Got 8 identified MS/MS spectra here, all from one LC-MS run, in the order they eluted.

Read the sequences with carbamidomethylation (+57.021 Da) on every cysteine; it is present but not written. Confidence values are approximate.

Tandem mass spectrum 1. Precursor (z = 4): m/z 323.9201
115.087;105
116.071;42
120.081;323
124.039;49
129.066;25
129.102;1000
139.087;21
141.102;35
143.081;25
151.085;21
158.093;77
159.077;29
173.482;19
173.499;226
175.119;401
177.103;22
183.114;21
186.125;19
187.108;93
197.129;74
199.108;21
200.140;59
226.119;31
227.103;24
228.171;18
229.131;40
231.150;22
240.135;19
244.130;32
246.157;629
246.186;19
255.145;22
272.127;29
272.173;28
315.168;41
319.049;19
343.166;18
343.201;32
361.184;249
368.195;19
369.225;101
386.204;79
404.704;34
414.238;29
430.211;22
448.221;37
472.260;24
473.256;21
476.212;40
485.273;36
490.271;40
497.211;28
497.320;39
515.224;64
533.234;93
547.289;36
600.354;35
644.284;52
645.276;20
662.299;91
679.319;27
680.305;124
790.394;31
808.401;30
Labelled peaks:
115.09,a2
120.08,imm. F
143.08,b2
158.09,y1-NH3
175.12,y1
200.14,internal-AK
228.17,internal-VK
229.13,y2-NH3
244.13,internal-KD
246.16,y2
315.17,internal-AKD
343.20,internal-KDV
361.18,y3
368.20,b4-H2O
386.20,b4
404.70,y7++
414.24,internal-AKDV
448.22,internal-KFGN[+0.9840]
476.21,y4
485.27,b5
490.27,internal-DVKF
515.22,y5-H2O
533.23,y5
662.30,y6-H2O
680.31,y6
790.39,y7-H2O
808.40,y7
Top hit: AAKDVKFGN[+0.9840]DAR, almost certain, 99%
Elemental formula: C55H89N17O19 | Precursor mass error: -0.6 ppm

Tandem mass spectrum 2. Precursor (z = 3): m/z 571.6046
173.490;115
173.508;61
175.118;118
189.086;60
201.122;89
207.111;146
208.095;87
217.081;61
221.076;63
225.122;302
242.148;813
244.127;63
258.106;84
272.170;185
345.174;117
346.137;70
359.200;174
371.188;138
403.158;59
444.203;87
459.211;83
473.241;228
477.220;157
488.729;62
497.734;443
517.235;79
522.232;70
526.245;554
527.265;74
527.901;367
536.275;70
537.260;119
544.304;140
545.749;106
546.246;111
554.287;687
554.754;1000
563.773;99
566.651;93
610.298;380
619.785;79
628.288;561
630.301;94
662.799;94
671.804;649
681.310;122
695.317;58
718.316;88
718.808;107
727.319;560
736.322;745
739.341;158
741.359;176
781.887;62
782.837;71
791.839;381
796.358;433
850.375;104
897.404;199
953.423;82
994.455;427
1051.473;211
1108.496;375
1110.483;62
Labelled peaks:
175.12,y1
189.09,internal-ES-CO
217.08,internal-ES
225.12,b2-NH3
242.15,b2
258.11,internal-QE
272.17,y2
359.20,y3
371.19,b3
473.24,y4
488.73,y9-H2O++
497.73,y9++
517.24,y10-H2O++
526.25,y10++
545.75,y11-H2O++
546.25,y11-NH3++
554.75,y11++
610.30,y5
628.29,y12++
662.80,y13-H2O++
671.80,y13++
727.32,y14-H2O++
736.32,y14++
739.34,y6
791.84,y15-NH3++
796.36,y7
897.40,y8
994.46,y9
1051.47,y10
1108.50,y11
Top hit: LQESFGGPTGEHNSPR, almost certain, 99%
Elemental formula: C72H109N23O26 | Precursor mass error: +0.3 ppm

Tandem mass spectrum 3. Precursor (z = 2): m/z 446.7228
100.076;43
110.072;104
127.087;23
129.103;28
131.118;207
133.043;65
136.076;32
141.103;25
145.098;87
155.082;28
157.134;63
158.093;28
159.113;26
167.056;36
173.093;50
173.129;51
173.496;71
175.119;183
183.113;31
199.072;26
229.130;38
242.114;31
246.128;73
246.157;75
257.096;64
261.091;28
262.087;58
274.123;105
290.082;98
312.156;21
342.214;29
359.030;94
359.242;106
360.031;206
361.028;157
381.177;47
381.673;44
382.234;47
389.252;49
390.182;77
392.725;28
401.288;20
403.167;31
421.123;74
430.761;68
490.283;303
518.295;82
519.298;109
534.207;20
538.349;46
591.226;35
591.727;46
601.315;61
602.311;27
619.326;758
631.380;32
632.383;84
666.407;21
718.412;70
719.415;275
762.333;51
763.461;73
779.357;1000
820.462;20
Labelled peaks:
133.04,imm. C(cam)
158.09,y1-NH3
175.12,y1
229.13,y2-NH3
246.13,a2
246.16,y2
261.09,internal-EM
262.09,internal-CE-CO
274.12,b2
290.08,internal-CE
342.21,y3-NH3
359.24,y3
381.18,y6-H2O++
381.67,y6-NH3++
390.18,y6++
403.17,b3
421.12,internal-CEM
490.28,y4
534.21,b4
601.32,y5-H2O
619.33,y5
762.33,y6-NH3
779.36,y6
Top hit: ICEMLAR, almost certain, 99%
Elemental formula: C36H65N11O11S2 | Precursor mass error: +0.5 ppm

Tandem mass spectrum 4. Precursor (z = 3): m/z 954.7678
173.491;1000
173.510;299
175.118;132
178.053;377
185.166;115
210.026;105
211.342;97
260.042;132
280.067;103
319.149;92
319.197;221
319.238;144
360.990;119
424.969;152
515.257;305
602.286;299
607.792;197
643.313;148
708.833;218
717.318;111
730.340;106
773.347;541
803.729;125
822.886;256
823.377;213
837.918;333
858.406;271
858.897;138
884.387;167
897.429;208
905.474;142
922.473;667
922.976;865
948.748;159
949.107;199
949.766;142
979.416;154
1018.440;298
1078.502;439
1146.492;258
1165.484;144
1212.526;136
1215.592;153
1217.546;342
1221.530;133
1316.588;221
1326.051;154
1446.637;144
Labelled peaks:
175.12,y1
185.17,a2
515.26,y4
602.29,y5
607.79,b11++
643.31,b12++
708.83,b13++
730.34,y6
773.35,b14++
822.89,b15++
858.41,y7
905.47,b8
948.75,p-NH3+++
1018.44,y8
1146.49,y9
1212.53,y21-NH3++
1217.55,y10
1316.59,y11
Top hit: LVAHFAEHHGDAMEVAQCQQSPNER via the M+1 peak, almost certain, 99%
Elemental formula: C119H181N39O40S2

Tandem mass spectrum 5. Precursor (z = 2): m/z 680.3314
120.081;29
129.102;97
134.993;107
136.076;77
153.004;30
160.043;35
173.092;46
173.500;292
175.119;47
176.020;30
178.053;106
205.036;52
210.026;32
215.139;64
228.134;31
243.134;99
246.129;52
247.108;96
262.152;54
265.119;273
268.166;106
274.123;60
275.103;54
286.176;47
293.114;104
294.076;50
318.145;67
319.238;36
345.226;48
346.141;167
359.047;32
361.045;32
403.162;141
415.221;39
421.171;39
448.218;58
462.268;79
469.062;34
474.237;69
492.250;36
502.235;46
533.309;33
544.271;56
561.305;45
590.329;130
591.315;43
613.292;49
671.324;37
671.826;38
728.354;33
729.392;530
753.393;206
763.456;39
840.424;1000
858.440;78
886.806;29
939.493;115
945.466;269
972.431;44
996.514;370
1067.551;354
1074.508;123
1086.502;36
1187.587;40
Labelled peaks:
136.08,imm. Y
175.12,y1
228.13,internal-AGV
262.15,y2
265.12,a2
275.10,b2-H2O
293.11,b2
346.14,b3-H2O
403.16,b4-H2O
421.17,b4
462.27,y4
492.25,internal-YQTV
502.24,b5-H2O
590.33,y5
671.32,p-H2O++
671.83,p-NH3++
753.39,y6
840.42,y7
939.49,y8
996.51,y9
1067.55,y10
Top hit: EYAGVSYQTVSR, almost certain, 99%
Elemental formula: C59H90N16O21 | Precursor mass error: +1.2 ppm

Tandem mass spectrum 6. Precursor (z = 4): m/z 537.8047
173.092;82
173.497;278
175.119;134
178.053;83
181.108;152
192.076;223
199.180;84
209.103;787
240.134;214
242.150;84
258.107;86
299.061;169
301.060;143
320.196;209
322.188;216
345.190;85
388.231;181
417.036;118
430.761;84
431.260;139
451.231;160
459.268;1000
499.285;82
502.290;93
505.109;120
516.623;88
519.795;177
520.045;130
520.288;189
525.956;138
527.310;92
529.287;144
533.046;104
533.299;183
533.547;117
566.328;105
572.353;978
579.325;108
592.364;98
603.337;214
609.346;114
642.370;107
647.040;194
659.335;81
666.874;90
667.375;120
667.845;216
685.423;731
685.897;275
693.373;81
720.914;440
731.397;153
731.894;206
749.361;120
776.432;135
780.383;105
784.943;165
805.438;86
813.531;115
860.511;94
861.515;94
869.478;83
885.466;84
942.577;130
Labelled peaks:
175.12,y1
181.11,a2
209.10,b2
242.15,internal-LQ
258.11,internal-QE
322.19,b3
345.19,b6-H2O++
388.23,y3
451.23,b4
459.27,y4
499.29,internal-IEKQ
519.80,y18++++
520.05,y18++++ isotope
525.96,b14+++
527.31,y9-NH3++
533.05,p-H2O++++
533.30,p-NH3++++
533.55,p-NH3++++ isotope
566.33,y15+++
572.35,y5
579.33,b5
592.36,y10++
609.35,y16+++
647.04,y17+++
659.34,b12-NH3++
667.85,b12++
720.91,y13++
731.89,b13++
776.43,y14-NH3++
784.94,y14++
813.53,y7
942.58,y8
Top hit: AHIEKQAGELQEKLIAVNR via the M+1 peak, almost certain, 99%
Elemental formula: C93H159N29O29

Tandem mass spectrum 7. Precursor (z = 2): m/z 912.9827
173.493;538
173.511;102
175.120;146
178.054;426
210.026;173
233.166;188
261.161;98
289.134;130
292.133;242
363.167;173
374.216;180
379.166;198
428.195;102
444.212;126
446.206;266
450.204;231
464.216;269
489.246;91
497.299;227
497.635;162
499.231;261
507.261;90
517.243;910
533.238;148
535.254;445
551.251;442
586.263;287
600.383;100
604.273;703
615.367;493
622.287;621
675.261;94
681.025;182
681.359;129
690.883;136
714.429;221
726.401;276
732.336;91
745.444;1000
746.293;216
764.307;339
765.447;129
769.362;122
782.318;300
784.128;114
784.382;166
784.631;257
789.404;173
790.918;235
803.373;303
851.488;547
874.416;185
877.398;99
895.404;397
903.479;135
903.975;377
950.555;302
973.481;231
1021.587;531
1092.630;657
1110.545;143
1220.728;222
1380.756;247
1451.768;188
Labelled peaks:
175.12,y1
374.22,y3
444.21,b5
600.38,y5
690.88,y12++
714.43,y6
726.40,y13++
732.34,b7
790.92,y14++
803.37,b8
851.49,y7
874.42,b9
903.48,p-H2O++
903.98,p-NH3++
950.56,y8
973.48,b10
1021.59,y9
1092.63,y10
1110.55,b11
1220.73,y11
1380.76,y12
Top hit: SGVEACKAAVHNLLAQR via the M+1 peak, almost certain, 99%
Elemental formula: C76H130N26O24S

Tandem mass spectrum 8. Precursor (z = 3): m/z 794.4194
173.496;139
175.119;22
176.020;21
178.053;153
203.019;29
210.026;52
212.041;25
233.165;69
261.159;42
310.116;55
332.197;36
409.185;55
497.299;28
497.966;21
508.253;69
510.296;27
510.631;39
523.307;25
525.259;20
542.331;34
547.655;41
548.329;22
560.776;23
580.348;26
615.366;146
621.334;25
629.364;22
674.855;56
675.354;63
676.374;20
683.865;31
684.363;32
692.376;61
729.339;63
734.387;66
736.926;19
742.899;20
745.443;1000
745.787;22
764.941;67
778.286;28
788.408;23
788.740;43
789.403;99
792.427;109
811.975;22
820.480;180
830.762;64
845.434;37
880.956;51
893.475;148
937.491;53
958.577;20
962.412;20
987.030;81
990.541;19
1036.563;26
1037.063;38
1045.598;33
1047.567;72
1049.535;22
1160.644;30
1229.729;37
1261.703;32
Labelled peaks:
310.12,b3
409.19,b4
508.25,b5
525.26,b11++
560.78,b12++
621.33,b6
675.35,b7-NH3
676.37,y6
692.38,b7
788.41,p-H2O+++
788.74,p-NH3+++
845.43,y17++
880.96,y18++
937.49,y19++
987.03,y20++
990.54,y9
1036.56,y21++
1037.06,y21++ isotope
1047.57,y10
1160.64,y11
1261.70,y12
Top hit: N[+0.9840]GHVVIAGDGQATLGNTVMKGNVK, highly likely, 90%
Elemental formula: C100H169N31O34S | Precursor mass error: +8.2 ppm

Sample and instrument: enzyme=trypsin. Ions fragmented via HCD.